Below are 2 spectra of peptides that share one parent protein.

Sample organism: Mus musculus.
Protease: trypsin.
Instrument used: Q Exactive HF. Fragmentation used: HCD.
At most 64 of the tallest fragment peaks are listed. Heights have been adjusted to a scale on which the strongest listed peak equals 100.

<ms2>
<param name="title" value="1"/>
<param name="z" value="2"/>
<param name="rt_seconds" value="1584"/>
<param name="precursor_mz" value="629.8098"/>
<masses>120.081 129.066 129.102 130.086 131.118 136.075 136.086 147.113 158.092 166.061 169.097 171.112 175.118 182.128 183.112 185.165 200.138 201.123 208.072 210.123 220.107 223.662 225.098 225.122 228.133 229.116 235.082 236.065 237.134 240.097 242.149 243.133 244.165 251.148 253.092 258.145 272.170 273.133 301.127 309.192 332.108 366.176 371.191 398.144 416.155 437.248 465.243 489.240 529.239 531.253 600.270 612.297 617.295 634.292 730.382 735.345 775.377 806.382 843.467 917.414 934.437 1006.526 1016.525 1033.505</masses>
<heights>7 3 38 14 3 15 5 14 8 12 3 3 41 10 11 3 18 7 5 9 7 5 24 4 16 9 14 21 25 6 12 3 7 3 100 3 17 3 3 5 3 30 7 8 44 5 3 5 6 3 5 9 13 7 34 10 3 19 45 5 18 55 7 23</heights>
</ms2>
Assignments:
ion	m/z
immonium Y	136.075
y1-NH3	158.092
y1	175.118
a2	225.098
b2-H2O	235.082
int(LQ)	242.149
b2	253.092
int(HY-CO)	273.133
int(HY)	301.127
b3-H2O	398.144
b3	416.155
y4	489.240
b4	529.239
y5-NH3	600.270
y5	617.295
y6	730.382
y7	843.467
y8	1006.526
Top candidate: DHYILQQGER - high, 99%

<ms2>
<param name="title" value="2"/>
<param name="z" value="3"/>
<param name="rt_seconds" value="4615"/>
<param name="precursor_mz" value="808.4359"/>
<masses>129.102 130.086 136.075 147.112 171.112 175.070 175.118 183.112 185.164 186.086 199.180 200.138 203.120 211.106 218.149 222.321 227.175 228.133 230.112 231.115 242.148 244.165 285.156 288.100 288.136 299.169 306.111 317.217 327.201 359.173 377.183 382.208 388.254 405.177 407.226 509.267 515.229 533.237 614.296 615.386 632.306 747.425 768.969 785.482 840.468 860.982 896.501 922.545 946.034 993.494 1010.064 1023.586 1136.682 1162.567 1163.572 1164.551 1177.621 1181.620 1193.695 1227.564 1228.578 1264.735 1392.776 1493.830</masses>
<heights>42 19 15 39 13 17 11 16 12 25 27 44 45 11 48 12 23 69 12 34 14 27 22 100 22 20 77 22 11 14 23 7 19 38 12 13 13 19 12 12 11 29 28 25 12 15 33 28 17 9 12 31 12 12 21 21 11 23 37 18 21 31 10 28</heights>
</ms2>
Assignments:
ion	m/z
y1-H2O	129.102
y1-NH3	130.086
y1	147.112
int(VA)	171.112
b2	175.070
int(AN)	186.086
y2-H2O	200.138
int(MV-CO)	203.120
y2	218.149
int(VQ)	228.133
int(TQ)	230.112
int(MV)	231.115
int(AGL)	242.148
int(VAN)	285.156
b3-H2O	288.100
int(QVA)	299.169
b3	306.111
y3	317.217
int(VQV)	327.201
int(MVQ)	359.173
a4	377.183
y4	388.254
b4	405.177
b5-H2O	515.229
b5	533.237
b6-H2O	614.296
y6	615.386
b6	632.306
y15++	747.425
y8	785.482
y17++	860.982
y18++	896.501
y9	922.545
y19++	946.034
y20++	1010.064
y10	1023.586
y11	1136.682
y12	1193.695
y13	1264.735
y14	1392.776
y15	1493.830
Top candidate: SSMVQVANITQAGLTHGINLAVAK - high, 99%

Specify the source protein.
Phosphatidylinositide phosphatase SAC2 (Inpp5f, Q8CDA1).

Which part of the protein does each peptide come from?
DHYILQQGER (8-17), SSMVQVANITQAGLTHGINLAVAK (1076-1099).

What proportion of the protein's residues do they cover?
34 of 1132 residues; coverage 3%.